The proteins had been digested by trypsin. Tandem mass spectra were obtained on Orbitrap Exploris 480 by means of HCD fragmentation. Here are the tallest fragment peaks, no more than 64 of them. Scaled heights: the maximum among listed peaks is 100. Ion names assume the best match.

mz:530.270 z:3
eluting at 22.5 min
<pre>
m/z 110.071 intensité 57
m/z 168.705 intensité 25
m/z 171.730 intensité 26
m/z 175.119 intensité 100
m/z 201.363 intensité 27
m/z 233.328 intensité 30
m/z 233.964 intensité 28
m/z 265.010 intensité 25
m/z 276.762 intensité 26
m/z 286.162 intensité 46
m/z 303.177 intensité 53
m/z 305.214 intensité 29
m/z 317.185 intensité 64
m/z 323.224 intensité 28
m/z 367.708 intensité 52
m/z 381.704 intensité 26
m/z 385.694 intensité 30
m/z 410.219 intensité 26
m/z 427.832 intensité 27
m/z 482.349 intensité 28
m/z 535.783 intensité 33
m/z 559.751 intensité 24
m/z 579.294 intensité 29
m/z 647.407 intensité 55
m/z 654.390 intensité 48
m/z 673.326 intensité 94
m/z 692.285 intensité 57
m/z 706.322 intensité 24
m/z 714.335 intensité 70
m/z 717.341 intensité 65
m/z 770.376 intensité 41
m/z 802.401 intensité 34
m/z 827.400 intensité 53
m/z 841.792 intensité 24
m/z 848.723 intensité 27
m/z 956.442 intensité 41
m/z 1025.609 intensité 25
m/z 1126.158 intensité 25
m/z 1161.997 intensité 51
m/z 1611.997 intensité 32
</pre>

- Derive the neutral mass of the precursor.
  By the relation M = (m/z − 1.00728) × 3, M is 1587.788 Da.

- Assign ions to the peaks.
  y1 +R 175.119
y3 +GA 303.177
y7 673.326
y8 +P 770.376
y8(2+) 385.694
y9 +G 827.400
y10 +E 956.442
b3(2+) +(tmtpro)-RGD 317.185
b4(2+) +E 381.704
b5(2+) +G 410.219
b8(2+) +PPG 535.783
b9(2+) +S 579.294
b5-NH3 802.401
cleaved tag 305.214

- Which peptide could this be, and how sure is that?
  (tmtpro)-RGDEGPPGSEGAR
Match probability: 0.99
Other candidates: nothing close

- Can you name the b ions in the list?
  b3, b4, b5, b8 and b9.

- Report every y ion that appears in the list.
  y1, y3, y7, y8, y9 and y10.

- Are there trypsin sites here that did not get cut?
  Number missed: 1, directly after R1.

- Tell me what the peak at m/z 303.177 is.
  The peak at m/z 303.177 is the ion y3, which here means the last 3 residues (GAR), charge 1+.